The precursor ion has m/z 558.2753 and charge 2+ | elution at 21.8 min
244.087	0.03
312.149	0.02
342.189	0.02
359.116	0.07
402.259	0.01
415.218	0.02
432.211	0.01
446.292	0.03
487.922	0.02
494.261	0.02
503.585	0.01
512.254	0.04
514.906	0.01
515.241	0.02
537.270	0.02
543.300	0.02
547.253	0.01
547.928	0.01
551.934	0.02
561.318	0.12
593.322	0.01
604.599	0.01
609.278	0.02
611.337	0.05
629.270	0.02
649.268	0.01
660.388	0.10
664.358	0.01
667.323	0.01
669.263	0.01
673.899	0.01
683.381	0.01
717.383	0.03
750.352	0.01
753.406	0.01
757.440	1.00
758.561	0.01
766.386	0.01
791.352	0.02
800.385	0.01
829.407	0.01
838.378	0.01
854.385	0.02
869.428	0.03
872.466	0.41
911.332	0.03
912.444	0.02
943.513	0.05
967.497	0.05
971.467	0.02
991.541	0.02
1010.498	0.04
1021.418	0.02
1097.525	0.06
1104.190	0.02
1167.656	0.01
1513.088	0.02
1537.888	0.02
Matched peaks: 244.087 b3, 359.116 b4, 415.218 int VDTV, 446.292 y4, 543.300 y5-18, 561.318 y5, 611.337 int PVDTVV, 660.388 y6, 757.440 y7, 872.466 y8, 943.513 y9
Interpretation: DGADPVDTVVK (0.99)
Mods: none | Monoisotopic mass: 1114.5506 Da | Error: -13.1 ppm | Share of listed intensity explained: 68% | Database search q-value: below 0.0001 | Protein: DUF1750-domain-containing protein (PDIGIT_LOCUS8257, A0A9W4XKE2) | Location: 419-429 | Residues whose order the peaks leave open: D1-G2, T8-K11

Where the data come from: The sample was obtained from Periconia digitata. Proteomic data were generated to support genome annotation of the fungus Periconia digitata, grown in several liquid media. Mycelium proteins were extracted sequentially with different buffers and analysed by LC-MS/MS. The sample: strain: Y3 (CNCM I-4278); material: mycelium. Digestion of the proteins employed trypsin. The mass spectrometer used for acquisition was timsTOF Pro.